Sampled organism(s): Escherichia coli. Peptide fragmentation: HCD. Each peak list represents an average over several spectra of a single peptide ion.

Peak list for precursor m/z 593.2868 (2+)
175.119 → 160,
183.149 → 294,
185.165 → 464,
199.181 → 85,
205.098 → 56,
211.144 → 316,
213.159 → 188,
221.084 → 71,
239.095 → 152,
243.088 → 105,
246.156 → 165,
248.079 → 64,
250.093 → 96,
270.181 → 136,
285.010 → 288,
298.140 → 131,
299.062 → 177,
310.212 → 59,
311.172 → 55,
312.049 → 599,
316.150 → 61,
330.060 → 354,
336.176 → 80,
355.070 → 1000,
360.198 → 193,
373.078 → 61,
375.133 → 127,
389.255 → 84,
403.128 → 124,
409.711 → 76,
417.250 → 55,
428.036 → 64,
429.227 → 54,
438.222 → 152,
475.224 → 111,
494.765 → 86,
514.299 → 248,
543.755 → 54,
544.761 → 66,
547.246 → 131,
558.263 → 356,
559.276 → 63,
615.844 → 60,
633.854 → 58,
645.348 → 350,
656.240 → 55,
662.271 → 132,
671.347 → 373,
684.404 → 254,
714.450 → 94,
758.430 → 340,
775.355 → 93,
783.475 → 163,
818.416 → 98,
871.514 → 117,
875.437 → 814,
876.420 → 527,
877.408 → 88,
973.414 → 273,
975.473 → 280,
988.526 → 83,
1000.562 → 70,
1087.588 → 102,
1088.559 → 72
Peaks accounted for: 175.119 = y1 | 185.165 = a2 | 213.159 = b2 | 270.181 = b3 | 336.176 = y7-H3PO4 2+ | 360.198 = y4 | 389.255 = a4 | 409.711 = y8-H3PO4 2+ | 417.250 = b4 | 438.222 = y9-H3PO4 2+ | 475.224 = y5 | 494.765 = y10-H3PO4 2+ | 543.755 = y10 2+ | 558.263 = y6-H3PO4 | 559.276 = y6-H3PO4 M+1 | 656.240 = y6 | 671.347 = y7-H3PO4 | 818.416 = y8-H3PO4 | 875.437 = y9-H3PO4 | 973.414 = y9 | 988.526 = y10-H3PO4
Best hit: VLGFIT[Phospho]DAGGR
Estimated confidence: 0.99
Modifications: phosphorylation on T6
Chemical formula: C49H81N14O18P
Cleavages seen: 8 of 10
Source protein: Phosphoenolpyruvate-protein phosphotransferase (ptsI, P08839)
Position in protein: 176-186